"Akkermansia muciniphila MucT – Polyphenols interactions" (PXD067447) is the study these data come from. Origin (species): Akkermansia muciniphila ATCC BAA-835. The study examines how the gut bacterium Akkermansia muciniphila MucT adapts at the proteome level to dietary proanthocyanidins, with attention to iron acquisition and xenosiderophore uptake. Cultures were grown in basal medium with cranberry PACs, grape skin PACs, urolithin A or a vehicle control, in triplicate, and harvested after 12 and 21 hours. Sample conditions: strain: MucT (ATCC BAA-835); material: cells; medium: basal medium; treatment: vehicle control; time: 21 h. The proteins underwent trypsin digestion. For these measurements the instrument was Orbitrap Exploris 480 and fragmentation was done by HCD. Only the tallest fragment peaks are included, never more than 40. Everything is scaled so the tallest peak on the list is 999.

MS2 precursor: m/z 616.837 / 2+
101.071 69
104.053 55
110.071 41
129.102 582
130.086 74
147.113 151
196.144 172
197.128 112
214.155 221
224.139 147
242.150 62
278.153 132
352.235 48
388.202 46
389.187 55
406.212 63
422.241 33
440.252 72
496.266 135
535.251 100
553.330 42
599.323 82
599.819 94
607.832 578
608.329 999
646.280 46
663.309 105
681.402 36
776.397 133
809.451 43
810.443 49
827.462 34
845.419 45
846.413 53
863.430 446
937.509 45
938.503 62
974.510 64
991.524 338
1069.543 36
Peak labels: 147.11 y1 +K; 278.15 y2 +M; 406.21 y3 +Q; 535.25 y4 +E; 663.31 y5 +Q; 776.40 y6 +L; 863.43 y7 +S; 991.52 y8 +K; 496.27 y8^2; 242.15 b2 +QL; 827.46 b7; 129.10 y1-H2O; 130.09 y1-NH3; 388.20 y3-H2O; 389.19 y3-NH3; 646.28 y5-NH3; 845.42 y7-H2O; 224.14 b2-H2O; 352.24 b3-H2O; 440.25 b4-NH3; 553.33 b5-NH3; 809.45 b7-H2O; 810.44 b7-NH3; 937.51 b8-H2O; 938.50 b8-NH3; 1069.54 b9-NH3; 101.07 a1; 214.16 a2; 607.83 parent-H2O^2; 608.33 parent-NH3^2; 104.05 Imm-M
Rank 1: QLKSLQEQMK
Estimated confidence: confident, 99%
Next best: none in contention
Modifications: none; Formula: C52H93N15O17S; Share of listed intensity explained: 88%; Protein match: Outer membrane chaperone Skp (OmpH) (Amuc_0405, B2UND1); Location: 118-127; Order not fixed by the main ion series: Q1-L2